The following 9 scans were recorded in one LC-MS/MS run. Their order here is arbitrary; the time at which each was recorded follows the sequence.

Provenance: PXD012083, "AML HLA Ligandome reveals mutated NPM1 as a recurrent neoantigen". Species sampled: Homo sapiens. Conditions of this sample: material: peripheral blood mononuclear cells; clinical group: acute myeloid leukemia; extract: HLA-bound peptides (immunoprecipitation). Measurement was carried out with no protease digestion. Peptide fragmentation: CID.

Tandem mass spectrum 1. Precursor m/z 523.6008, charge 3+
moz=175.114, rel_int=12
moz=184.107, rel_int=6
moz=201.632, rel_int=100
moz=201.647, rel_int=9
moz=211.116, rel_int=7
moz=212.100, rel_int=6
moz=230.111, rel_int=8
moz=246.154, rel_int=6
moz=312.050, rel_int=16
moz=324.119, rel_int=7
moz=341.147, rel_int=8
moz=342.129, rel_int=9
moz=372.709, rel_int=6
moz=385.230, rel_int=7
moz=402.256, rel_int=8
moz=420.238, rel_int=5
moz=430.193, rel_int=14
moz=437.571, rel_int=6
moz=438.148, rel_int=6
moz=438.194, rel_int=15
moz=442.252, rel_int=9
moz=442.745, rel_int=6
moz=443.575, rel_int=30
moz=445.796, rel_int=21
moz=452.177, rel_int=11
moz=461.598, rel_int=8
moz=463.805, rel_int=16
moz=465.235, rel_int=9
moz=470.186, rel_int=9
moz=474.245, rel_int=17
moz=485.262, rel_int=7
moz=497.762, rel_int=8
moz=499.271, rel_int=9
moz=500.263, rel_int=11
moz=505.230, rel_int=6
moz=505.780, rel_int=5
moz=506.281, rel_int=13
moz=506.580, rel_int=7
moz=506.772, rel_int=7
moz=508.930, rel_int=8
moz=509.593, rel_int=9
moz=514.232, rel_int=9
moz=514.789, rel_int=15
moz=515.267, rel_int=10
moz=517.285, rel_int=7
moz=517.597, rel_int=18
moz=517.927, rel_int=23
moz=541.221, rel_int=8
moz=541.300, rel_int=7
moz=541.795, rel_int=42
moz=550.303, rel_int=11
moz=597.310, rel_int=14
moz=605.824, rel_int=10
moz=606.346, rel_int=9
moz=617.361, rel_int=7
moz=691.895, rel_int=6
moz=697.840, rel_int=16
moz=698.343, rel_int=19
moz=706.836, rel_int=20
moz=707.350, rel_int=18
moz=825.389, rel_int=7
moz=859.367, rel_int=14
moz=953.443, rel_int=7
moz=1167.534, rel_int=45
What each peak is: y3 402.26, y3++ 201.63, y4 517.29, y6++ 372.71, y8++ 514.79, y9++ 550.30, y11+++ 443.58, b3 342.13, b4 470.19, b5 541.22, b7 825.39, b8 953.44, b10 1167.53, b12++ 697.84, y3-NH3 385.23, y4-H2O 499.27, y4-NH3 500.26, y7-NH3++ 442.25, y8-H2O++ 505.78, y8-NH3++ 506.28, y9-H2O++ 541.30, y9-NH3++ 541.80, y10-NH3++ 605.82, b3-H2O 324.12, b4-H2O 452.18, precursor-H2O+++ 517.60, precursor-NH3+++ 517.93, internal TQ-H2O 212.10, internal TQ 230.11, internal ETQA 430.19, b12++ 13C 698.34
Interpretation: [Gln->pyro-Glu]-QETQAQRQVDARR, very strong
Elution time: 40.4 minutes

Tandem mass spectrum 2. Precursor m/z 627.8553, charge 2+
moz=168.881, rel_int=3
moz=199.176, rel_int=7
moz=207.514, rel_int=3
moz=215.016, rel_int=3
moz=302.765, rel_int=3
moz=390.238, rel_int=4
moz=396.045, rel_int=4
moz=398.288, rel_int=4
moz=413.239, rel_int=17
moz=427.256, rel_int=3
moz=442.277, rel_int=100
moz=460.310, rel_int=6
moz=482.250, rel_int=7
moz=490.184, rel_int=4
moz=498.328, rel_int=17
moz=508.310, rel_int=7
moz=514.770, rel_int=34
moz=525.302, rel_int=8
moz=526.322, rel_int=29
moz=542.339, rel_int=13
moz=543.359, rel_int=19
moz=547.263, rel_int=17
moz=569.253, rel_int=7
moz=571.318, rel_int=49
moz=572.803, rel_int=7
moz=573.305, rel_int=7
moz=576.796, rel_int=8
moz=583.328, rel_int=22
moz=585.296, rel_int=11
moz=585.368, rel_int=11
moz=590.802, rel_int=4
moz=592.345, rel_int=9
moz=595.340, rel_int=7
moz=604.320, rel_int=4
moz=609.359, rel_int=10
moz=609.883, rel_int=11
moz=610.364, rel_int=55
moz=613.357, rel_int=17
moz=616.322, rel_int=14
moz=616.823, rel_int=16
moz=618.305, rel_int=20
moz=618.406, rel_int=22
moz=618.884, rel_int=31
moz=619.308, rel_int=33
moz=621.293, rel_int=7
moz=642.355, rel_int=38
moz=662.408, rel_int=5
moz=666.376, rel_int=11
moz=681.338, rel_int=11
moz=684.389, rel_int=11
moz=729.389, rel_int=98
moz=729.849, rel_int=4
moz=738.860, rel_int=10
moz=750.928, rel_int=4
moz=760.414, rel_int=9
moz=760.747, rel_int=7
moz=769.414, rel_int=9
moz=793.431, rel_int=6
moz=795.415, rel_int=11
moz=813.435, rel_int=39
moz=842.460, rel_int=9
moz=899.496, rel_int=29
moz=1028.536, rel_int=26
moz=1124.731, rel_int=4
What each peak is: y4 442.28, y5 571.32, y6 642.36, y7 729.39, y9 899.50, y10 1028.54, y10++ 514.77, b4 413.24, b5 526.32, b6 613.36, b7 684.39, b8 813.44, b11++ 583.33, b5-H2O 508.31, b6-H2O 595.34, b7-H2O 666.38, b8-H2O 795.42, a5 498.33
Interpretation: LIEGLSAEPRVA, very strong
Elution time: 91.3 minutes

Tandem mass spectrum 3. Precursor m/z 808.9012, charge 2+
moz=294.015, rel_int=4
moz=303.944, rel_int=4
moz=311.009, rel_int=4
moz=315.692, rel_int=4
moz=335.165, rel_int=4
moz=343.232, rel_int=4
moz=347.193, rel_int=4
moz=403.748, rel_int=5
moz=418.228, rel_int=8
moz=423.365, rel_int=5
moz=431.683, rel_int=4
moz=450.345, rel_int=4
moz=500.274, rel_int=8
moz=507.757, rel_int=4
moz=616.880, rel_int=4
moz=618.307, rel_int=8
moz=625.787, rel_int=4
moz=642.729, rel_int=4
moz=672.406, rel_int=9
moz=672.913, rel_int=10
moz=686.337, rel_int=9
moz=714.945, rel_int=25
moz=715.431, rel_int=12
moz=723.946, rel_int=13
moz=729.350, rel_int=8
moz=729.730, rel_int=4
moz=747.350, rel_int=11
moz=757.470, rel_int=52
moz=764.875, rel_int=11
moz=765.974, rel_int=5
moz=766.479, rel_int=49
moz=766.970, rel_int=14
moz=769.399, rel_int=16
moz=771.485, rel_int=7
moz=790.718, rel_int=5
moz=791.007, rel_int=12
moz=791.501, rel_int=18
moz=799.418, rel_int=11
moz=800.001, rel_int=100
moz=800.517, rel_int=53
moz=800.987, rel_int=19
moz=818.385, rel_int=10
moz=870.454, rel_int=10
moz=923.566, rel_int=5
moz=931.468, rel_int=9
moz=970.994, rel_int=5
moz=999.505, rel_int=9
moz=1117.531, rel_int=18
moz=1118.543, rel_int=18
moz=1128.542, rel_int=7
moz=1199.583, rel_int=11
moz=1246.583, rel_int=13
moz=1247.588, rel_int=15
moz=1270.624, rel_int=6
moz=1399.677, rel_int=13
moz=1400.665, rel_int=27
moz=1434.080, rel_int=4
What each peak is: y3 347.19, y4 418.23, y6 618.31, y7 747.35, y8 818.39, y9 931.47, y11 1117.53, y12 1246.58, b5 500.27, b7 686.34, b8 799.42, b9 870.45, b10 999.51, b11 1128.54, b12 1199.58, b13 1270.62, b14 1399.68, y7-H2O 729.35, y11 13C 1118.54, y12 13C 1247.59
Interpretation: SALVEGEIAEEAAEKA, very strong
Elution time: 112.1 minutes

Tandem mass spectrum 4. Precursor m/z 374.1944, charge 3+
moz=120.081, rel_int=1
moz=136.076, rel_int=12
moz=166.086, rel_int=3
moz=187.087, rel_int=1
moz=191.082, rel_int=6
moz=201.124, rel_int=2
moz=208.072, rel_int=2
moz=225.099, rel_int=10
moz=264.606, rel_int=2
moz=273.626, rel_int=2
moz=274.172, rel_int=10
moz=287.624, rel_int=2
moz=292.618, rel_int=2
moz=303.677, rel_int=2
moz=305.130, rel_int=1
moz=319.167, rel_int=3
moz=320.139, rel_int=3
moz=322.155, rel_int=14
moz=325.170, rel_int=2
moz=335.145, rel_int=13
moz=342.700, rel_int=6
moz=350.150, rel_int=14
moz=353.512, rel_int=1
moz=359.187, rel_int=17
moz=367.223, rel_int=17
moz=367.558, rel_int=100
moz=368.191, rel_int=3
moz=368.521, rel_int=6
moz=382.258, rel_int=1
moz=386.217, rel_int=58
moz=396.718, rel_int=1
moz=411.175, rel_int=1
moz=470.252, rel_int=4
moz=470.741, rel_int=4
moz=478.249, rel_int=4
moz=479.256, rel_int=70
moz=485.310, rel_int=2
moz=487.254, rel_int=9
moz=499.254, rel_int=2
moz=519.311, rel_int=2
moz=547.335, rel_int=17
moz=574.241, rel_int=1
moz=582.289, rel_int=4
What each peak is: y1 166.09, y4 547.34, y4++ 274.17, y5++ 342.70, y6++ 386.22, y7++ 479.26, b2 350.15, b4 574.24, b4++ 287.62, b7++ 478.25, y7-H2O++ 470.25, y7-NH3++ 470.74, a2 322.16, precursor-H2O+++ 368.19, precursor-NH3+++ 368.52, internal SH 225.10, internal PRK 382.26, internal WSH 411.18, internal HPRK 519.31, immonium F 120.08, immonium Y 136.08
Interpretation: YWSHPRKF, very strong
Elution time: 47.4 minutes

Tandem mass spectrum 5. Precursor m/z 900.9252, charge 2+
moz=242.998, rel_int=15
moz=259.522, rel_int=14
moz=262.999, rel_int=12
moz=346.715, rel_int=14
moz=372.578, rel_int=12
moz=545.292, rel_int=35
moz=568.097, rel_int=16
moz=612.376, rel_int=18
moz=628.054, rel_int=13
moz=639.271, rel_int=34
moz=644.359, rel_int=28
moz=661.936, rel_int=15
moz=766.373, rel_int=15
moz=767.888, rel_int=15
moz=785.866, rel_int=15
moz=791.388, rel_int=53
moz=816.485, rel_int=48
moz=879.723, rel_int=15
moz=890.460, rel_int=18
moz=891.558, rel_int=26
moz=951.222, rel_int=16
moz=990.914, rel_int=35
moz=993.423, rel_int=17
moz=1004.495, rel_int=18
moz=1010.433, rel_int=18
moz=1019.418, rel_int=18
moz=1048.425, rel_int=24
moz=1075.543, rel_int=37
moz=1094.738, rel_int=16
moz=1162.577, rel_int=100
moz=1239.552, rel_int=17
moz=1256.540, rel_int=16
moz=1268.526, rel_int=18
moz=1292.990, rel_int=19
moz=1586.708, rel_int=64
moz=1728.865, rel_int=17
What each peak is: y5 545.29, y6 644.36, y7 791.39, y8 890.46, y9 1004.50, y10 1075.54, y11 1162.58, b5 639.27, b9 1010.43, b11 1256.54, b14 1586.71, b9-NH3 993.42, b11-NH3 1239.55
Interpretation: VFDNYSANVM[Oxidation]VDSKPV, very strong
Elution time: 95.1 minutes

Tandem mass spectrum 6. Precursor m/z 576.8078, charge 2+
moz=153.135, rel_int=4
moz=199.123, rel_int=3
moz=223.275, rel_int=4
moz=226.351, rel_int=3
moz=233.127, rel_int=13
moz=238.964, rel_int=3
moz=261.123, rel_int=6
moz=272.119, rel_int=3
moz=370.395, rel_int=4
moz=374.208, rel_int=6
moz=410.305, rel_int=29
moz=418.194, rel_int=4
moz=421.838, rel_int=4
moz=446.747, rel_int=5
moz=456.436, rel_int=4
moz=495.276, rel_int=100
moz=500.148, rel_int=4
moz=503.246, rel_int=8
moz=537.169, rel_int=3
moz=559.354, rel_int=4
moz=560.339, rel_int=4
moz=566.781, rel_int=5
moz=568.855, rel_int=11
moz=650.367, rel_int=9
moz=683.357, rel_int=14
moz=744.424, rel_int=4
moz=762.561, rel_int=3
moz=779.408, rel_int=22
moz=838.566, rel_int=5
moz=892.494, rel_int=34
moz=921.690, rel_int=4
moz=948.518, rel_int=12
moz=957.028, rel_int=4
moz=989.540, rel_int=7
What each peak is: y5 650.37, y6 779.41, y7 892.49, y7++ 446.75, y8 989.54, y8++ 495.28, b2 261.12, b3 374.21, b4 503.25, b6 744.42, b8 948.52, a2 233.13
Interpretation: YPLEKIGFW, very strong
Elution time: 137.2 minutes

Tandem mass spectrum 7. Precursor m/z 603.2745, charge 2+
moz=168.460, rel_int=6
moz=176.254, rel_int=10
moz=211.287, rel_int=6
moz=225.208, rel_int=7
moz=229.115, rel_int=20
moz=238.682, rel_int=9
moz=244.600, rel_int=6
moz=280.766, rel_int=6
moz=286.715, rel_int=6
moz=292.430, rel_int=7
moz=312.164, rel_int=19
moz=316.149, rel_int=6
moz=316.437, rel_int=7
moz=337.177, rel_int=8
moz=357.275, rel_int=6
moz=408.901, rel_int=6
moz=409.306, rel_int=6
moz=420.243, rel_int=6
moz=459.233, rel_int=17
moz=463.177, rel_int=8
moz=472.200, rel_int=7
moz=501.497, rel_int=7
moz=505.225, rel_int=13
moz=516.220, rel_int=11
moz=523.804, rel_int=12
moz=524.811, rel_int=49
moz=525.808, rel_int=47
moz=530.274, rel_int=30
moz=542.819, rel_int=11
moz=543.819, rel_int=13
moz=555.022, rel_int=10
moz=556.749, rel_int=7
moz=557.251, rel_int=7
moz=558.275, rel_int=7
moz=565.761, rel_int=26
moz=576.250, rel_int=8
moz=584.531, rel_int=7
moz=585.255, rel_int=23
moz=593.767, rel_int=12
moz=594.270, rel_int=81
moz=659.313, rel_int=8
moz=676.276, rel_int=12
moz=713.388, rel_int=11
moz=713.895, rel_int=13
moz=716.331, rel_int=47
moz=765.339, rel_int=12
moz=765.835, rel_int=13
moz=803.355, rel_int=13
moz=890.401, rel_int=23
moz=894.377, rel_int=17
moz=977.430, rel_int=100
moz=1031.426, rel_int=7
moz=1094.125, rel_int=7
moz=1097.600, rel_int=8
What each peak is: y3 312.16, y4 459.23, y5 530.27, y6 659.31, y7 716.33, y8 803.36, y9 890.40, y10 977.43, b2 229.12, b3 316.15, b7 676.28, b9 894.38, b10 1031.43, b10++ 516.22, b11++ 565.76, b5-H2O 472.20, b11-H2O++ 556.75, precursor-H2O++ 594.27, b11-H2O++ 13C 557.25
Interpretation: VESSSGEAFHVG, very strong
Elution time: 61.1 minutes

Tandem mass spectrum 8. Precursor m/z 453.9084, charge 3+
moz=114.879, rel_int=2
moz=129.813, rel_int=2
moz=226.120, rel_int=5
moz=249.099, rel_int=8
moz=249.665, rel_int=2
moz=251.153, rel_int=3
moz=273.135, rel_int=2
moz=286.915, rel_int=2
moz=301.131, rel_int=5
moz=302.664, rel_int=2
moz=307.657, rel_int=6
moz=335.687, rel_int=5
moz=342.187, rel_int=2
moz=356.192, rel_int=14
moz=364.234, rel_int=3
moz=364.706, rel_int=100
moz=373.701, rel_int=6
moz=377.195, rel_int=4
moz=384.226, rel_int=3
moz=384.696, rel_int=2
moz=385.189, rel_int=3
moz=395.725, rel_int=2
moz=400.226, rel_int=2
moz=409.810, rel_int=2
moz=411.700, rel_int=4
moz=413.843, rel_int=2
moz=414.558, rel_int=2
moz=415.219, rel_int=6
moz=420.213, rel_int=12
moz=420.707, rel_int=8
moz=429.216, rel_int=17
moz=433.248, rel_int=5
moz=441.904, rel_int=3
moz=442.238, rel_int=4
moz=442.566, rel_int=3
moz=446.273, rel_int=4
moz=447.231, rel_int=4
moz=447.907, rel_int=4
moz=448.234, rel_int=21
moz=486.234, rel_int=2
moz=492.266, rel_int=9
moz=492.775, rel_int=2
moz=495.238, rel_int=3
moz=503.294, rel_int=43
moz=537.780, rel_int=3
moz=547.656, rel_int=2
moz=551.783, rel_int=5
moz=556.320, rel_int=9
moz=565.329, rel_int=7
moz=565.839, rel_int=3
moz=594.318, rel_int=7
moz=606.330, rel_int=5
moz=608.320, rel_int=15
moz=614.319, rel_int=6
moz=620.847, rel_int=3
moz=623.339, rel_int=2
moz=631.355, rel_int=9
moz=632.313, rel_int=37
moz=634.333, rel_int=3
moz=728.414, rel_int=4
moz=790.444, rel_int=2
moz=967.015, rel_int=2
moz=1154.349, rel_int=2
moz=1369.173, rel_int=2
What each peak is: y4 446.27, y5 503.29, y6 631.36, y7 728.41, y7++ 364.71, y8++ 400.23, y10++ 492.27, y11++ 556.32, b2 249.10, b3 377.20, b6 632.31, b8++ 429.22, b10++ 486.23, y6-NH3 614.32, y7-NH3++ 356.19, b6-H2O++ 307.66, b8-H2O++ 420.21, b8-NH3++ 420.71, precursor-H2O+++ 447.91, precursor-NH3+++ 448.23, internal PQ 226.12, internal KPSA 384.23
Interpretation: [Gln->pyro-Glu]-QHKPSAPQGGRLT, very strong
Elution time: 34.9 minutes

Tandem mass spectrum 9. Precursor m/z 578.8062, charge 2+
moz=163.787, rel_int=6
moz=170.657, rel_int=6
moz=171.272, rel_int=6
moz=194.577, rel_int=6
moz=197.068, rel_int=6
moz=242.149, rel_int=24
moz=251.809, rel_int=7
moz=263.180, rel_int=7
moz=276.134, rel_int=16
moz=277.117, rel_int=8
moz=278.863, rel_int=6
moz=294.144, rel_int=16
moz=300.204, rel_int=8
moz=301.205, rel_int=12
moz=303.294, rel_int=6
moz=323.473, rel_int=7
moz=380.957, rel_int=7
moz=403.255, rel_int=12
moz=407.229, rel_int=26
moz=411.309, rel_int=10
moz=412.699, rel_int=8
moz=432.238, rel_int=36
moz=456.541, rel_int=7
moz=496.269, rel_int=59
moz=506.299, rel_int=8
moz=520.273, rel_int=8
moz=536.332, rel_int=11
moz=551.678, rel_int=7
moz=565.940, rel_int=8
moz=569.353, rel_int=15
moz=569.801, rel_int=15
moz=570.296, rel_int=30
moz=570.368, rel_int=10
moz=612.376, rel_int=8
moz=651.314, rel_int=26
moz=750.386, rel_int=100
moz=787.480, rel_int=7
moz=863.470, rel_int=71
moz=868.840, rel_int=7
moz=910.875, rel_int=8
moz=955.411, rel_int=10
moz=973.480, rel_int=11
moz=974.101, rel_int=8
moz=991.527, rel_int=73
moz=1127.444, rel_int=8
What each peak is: y2 294.14, y3 407.23, y4 506.30, b4 520.27, b5 651.31, b6 750.39, b7 863.47, b7++ 432.24, b8 991.53, b8++ 496.27, y2-H2O 276.13, y2-NH3 277.12, precursor-H2O++ 569.80, precursor-NH3++ 570.30, internal LQ 242.15
Interpretation: KLYDMVLQF, very strong
Elution time: 137.8 minutes